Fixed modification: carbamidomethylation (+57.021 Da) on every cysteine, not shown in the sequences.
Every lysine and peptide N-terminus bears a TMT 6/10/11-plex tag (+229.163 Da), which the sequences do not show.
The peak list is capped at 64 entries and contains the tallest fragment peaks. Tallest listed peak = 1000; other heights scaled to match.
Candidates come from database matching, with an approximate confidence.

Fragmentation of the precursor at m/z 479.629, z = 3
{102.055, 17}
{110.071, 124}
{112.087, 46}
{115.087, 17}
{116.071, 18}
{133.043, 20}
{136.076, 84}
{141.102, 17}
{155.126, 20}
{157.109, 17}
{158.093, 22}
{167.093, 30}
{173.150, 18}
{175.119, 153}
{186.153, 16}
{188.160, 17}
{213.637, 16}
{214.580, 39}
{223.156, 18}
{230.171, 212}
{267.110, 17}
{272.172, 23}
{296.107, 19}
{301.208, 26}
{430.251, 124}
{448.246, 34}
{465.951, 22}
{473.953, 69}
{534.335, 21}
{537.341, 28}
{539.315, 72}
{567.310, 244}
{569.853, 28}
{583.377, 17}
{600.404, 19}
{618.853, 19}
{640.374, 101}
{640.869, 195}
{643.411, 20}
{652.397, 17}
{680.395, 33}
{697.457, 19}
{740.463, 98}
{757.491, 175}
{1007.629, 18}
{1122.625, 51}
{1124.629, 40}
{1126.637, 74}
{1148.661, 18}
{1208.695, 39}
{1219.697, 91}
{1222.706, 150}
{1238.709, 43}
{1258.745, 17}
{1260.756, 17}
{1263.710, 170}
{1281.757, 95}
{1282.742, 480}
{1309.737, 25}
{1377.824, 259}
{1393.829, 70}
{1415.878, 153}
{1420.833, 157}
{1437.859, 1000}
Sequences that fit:
1. AEHIPAGKR, probability 99%
Modified residues: only the fixed ones | Formula: C58[13C]8H111N17[15N]2O16 | Theoretical neutral mass: 1435.8665 Da | Share of listed intensity explained: 28% | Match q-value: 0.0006 | Protein: PDZ and LIM domain protein 5 (PDLIM5, Q96HC4)
Marked peaks:
{102.055, 17} "immonium E"
{110.071, 124} "immonium H"
{112.087, 46} "immonium R-NH3"
{115.087, 17} "unknown"
{116.071, 18} "unknown"
{133.043, 20} "unknown"
{136.076, 84} "unknown"
{141.102, 17} "unknown"
{155.126, 20} "unknown"
{157.109, 17} "y1-H2O"
{158.093, 22} "y1-NH3"
{167.093, 30} "unknown"
{173.150, 18} "unknown"
{175.119, 153} "y1"
{186.153, 16} "unknown"
{188.160, 17} "unknown"
{213.637, 16} "unknown"
{214.580, 39} "unknown"
{223.156, 18} "unknown"
{230.171, 212} "cleaved tag"
{267.110, 17} "unknown"
{272.172, 23} "unknown"
{296.107, 19} "unknown"
{301.208, 26} "b1"
{430.251, 124} "b2"
{448.246, 34} "unknown"
{465.951, 22} "unknown"
{473.953, 69} "precursor-NH3+++"
{534.335, 21} "unknown"
{537.341, 28} "unknown"
{539.315, 72} "a3"
{567.310, 244} "b3"
{569.853, 28} "unknown"
{583.377, 17} "PAGK internal"
{600.404, 19} "unknown"
{618.853, 19} "unknown"
{640.374, 101} "unknown"
{640.869, 195} "unknown"
{643.411, 20} "y4-NH3"
{652.397, 17} "a4"
{680.395, 33} "b4"
{697.457, 19} "unknown"
{740.463, 98} "y5-NH3"
{757.491, 175} "y5"
{1007.629, 18} "y7"
{1122.625, 51} "unknown"
{1124.629, 40} "unknown"
{1126.637, 74} "unknown"
{1148.661, 18} "unknown"
{1208.695, 39} "unknown"
{1219.697, 91} "unknown"
{1222.706, 150} "unknown"
{1238.709, 43} "unknown"
{1258.745, 17} "unknown"
{1260.756, 17} "unknown"
{1263.710, 170} "unknown"
{1281.757, 95} "unknown"
{1282.742, 480} "unknown"
{1309.737, 25} "unknown"
{1377.824, 259} "unknown"
{1393.829, 70} "unknown"
{1415.878, 153} "unknown"
{1420.833, 157} "unknown"
{1437.859, 1000} "unknown"

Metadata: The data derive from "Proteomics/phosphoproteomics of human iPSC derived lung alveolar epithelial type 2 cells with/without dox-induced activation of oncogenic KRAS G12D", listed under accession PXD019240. The sample was prepared from Homo sapiens. Conditions of this sample: strain: iPSC line with NKX2-1 GFP and SFTPC tdTomato reporters; material: iPSC-derived alveolar epithelial type 2 cells; genotype: doxycycline-inducible KRAS G12D in AAVS1; extract: whole proteome; tmt mix: doxycycline vs vehicle. Digestion of the proteins employed trypsin. Instrument: Q Exactive HF-X. Peaks come from MaxQuant's processed lists, in which most multiply charged fragments are given as 1+.